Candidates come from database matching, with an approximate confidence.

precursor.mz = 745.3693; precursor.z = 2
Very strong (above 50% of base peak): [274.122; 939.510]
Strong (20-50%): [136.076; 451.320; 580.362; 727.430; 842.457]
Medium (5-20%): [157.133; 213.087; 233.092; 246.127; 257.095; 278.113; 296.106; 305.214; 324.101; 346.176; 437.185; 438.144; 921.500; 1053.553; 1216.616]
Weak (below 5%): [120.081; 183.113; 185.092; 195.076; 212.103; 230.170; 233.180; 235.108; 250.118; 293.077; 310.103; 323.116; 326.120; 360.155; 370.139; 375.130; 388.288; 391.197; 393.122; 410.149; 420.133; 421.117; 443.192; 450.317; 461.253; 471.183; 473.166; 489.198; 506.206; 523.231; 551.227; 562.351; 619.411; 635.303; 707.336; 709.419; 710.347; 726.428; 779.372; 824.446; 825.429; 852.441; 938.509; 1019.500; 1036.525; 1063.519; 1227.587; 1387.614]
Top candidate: LC[Carbamidomethyl]YNPDFEK[TMTpro]
Confidence in the match: 99%
Error: -0.2 ppm; Explained intensity: 80%; Bond coverage: 7 of 8; Measured neutral mass: 1488.724 Da
Fragment assignments: y(5) = 939.510, b(2) = 274.122, y(3) = 727.430, y(1) = 451.320, immonium Y = 136.076, y(2) = 580.362, y(4) = 842.457, a(2) = 246.127, int(C[Carbamidomethyl]Y-CO) = 296.106, int(PD) = 213.087, int(C[Carbamidomethyl]YN) = 438.144, y(6) = 1053.553, int(C[Carbamidomethyl]Y) = 324.101, b(3) = 437.185, y(7) = 1216.616, whole tag = 305.214, int(YN) = 278.113, y(5)-H2O = 921.500, y(2)-H2O = 562.351, int(PDF) = 360.155, int(PD-CO) = 185.092, immonium F = 120.081, int(YN-CO) = 250.118, int(PDFE) = 489.198, y(4)-H2O = 824.446, int(NP) = 212.103, y(6)-NH3 = 1036.525, b(4) = 551.227, y(3)-H2O = 709.419, y(5)-H2O²⁺ = 461.253, y(4)-NH3 = 825.429, a(4) = 523.231

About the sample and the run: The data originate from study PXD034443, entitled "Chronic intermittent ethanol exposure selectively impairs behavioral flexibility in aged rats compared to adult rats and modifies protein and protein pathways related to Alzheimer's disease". This one is from Rattus norvegicus. Sample conditions: material: hippocampus; time: young adult (8 weeks old at start); tmt mix: ethanol gavage and water gavage rats; fraction: 16. Protein cleavage by trypsin. Spectra from Q Exactive HF.